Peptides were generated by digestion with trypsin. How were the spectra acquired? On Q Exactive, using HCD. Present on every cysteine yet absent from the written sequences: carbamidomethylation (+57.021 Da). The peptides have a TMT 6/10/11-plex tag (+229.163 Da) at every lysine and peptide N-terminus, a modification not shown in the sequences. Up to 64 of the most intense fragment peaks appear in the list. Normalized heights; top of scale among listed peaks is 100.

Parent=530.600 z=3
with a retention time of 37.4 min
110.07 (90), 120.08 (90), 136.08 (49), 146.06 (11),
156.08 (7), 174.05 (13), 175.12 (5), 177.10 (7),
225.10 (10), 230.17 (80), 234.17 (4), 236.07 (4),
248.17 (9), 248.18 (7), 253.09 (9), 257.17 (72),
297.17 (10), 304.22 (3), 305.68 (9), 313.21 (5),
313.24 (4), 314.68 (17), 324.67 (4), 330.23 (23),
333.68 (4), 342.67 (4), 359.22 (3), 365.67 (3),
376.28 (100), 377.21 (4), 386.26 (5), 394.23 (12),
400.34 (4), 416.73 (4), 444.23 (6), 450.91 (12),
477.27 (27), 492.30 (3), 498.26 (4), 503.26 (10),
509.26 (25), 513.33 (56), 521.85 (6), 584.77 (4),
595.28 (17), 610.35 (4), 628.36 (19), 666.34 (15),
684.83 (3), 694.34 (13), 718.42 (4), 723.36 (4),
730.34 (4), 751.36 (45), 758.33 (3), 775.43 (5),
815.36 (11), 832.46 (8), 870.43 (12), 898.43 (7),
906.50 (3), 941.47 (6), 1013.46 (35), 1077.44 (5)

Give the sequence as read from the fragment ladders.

Precursor at m/z 530.600 and 3+, hence neutral mass 1588.778 Da.

y ladder, starting at 19.018 for water plus a proton, read from the C-terminus:
y1 376.28: +357.26 = K(+229.16)
y2 513.33: +137.05 = H
y3 628.36: +115.03 = D
y4 775.43: +147.07 = F
y5 832.46: +57.03 = G
From the last y ion to the whole peptide (MH+): 757.33 = a gap, left open

The b series goes from the N-terminus, and its starting value is a proton (1.007):
b1 377.21: +376.20 = M(+15.99) with the terminal +229.16
b 595.28: +218.07 = perhaps A + M(+15.99), or M + S (order unknown)
b 758.33: +163.05 = Y
b 815.36: +57.03 = G

Together the steps give M[Oxidation][218.07 Da]YGFDHK, with each open stretch written as its mass.

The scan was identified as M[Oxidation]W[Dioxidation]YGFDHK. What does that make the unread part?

218.07: W[Dioxidation], 218.069 by calculation
The peptide's calculated mass is 1588.775 Da.

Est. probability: 90%
Annotated peaks: 376.28 y1, 513.33 y2, 257.17 y2^2, 628.36 y3, 314.68 y3^2, 775.43 y4, 832.46 y5, 416.73 y5^2, 498.26 y6^2, 377.21 b1, 595.28 b2, 758.33 b3, 815.36 b4, 610.35 y3-18, 305.68 y3-18^2, 694.34 b3-64, 751.36 b4-64, 898.43 b5-64, 1013.46 b6-64, 730.34 a3, 509.26 parent-64^3, 225.10 int DH-28, 253.09 int DH, 110.07 Imm-H, 120.08 Imm-F, 136.08 Imm-Y, 230.17 cleaved tag